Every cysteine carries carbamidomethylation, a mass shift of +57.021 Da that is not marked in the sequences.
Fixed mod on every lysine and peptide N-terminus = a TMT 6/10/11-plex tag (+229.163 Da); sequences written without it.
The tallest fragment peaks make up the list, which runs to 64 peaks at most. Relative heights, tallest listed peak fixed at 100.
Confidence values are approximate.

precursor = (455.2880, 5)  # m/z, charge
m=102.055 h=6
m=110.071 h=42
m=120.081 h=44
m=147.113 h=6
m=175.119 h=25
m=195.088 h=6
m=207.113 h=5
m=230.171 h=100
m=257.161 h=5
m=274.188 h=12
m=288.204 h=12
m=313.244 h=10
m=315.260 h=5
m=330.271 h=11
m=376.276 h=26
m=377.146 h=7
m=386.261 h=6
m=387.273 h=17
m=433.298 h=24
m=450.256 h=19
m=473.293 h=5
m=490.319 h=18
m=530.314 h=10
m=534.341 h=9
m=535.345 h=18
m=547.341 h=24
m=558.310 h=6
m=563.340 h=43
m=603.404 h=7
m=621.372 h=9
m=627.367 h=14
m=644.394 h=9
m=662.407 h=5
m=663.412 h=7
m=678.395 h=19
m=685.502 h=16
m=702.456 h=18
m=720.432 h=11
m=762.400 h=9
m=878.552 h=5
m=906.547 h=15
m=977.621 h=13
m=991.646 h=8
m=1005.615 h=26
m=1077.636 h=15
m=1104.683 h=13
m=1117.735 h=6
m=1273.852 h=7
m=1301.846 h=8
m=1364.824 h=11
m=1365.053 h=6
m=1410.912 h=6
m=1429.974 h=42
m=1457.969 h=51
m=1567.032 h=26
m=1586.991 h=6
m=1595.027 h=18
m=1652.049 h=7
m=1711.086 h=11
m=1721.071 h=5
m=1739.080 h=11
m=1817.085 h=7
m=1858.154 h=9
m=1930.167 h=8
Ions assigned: 175.119 (y1 +R), 274.188 (y2 +V), 387.273 (y3 +L), 534.341 (y4 +F), 621.372 (y5 +S), 678.395 (y6 +G), 1586.991 (y10), 1817.085 (y12 +TE), 1930.167 (y13 +L), 1457.969 (b7), 1595.027 (b8 +H), 1652.049 (b9 +G), 1739.080 (b10 +S), 257.161 (y2-NH3), 1721.071 (b10-H2O), 315.260 (a1), 1429.974 (a7), 1567.032 (a8), 1711.086 (a10), 102.055 (imm. E), 110.071 (imm. H), 120.081 (imm. F), 230.171 (cleaved tag)
Sequence: LLTEKGKHGSFLVR, 99%
PTMs: only the fixed ones; Chemical formula: C96[13C]12H181N24[15N]3O25; Matched intensity: 49%; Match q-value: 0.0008; Protein's organism: Homo sapiens; Measured neutral mass: 2271.404 Da; Residues whose order the peaks leave open: T3-E4, K5-K7

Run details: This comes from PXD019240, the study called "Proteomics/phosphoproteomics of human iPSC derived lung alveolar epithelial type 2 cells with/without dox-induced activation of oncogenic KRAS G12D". The biological material was derived from Homo sapiens. Digest: trypsin. Source instrument: Q Exactive HF-X. Note that fragments of known charge are reported as if singly charged.